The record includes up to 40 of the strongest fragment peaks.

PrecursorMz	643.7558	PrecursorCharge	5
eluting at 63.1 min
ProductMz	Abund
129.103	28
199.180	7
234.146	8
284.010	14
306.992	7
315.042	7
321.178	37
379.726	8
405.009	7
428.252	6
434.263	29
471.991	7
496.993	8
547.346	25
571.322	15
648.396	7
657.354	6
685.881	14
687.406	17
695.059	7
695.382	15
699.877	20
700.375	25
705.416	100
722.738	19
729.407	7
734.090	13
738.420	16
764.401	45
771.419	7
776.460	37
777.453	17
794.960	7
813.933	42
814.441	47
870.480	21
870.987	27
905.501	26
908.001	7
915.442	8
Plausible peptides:
1. KGELTQEEKELLEVIGKGTVQEAGTLLSSK, 99%
PTMs: none; Calculated mass: 3213.7344 Da; Precursor mass error: +2.6 ppm; Cleavages seen: 16 of 29; Source protein: Ankyrin repeat and MYND domain-containing protein 2 (ANKMY2, Q8IV38); Protein positions: 6-35; Protein's organism: Homo sapiens; Stretches of unproven order: K1-L4, T5-Q6, K9-L12, G16-T19, V20-Q21, S29-K30
Labelled peaks: 129.103 (y1-H2O); 234.146 (y2); 321.178 (y3); 379.726 (y8-H2O^2); 428.252 (b4); 434.263 (y4); 547.346 (y5); 648.396 (y6); 657.354 (b6); 687.406 (y7-H2O); 695.059 (b19^3); 699.877 (b12^2); 700.375 (b12^2 M+1); 705.416 (y7); 729.407 (y15-H2O^2); 738.420 (y15^2); 764.401 (b13^2); 776.460 (y8); 794.960 (y16^2); 813.933 (b14^2); 814.441 (b14^2 M+1); 870.480 (b15^2); 870.987 (b15^2 M+1); 905.501 (y9); 915.442 (b8)

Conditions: Biological source: Homo sapiens. Protein digestion was performed with trypsin. Fragmentation type: HCD.